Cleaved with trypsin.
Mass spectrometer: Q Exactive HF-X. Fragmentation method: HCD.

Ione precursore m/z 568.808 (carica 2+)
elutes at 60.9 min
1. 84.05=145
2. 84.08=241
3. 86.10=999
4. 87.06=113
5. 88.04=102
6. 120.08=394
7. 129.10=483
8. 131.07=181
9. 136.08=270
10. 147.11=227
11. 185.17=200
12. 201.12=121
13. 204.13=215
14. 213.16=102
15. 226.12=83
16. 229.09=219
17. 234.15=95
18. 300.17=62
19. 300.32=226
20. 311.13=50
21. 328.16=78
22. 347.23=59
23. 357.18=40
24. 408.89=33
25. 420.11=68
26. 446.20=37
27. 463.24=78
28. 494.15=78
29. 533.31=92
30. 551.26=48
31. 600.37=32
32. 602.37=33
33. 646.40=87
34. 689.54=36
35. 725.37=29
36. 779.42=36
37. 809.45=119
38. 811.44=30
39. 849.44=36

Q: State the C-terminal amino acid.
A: That is lysine (K).

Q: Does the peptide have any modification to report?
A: No modification to report.

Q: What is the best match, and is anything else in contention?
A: NNVYIWLSK (confidence 99%)

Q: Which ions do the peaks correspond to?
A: K-NH3 immonium (84.08) | L/I immonium (86.10) | a1 (87.06) | y1-H2O (129.10) | Y immonium (136.08) | y1 (147.11) | LS internal (201.12) | b2 (229.09) | y2 (234.15) | a3 (300.17) | b3-NH3 (311.13) | b3 (328.16) | y3 (347.23) | YIW internal (463.24) | y4 (533.31) | y5 (646.40) | y6 (809.45)

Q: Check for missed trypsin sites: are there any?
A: There are none.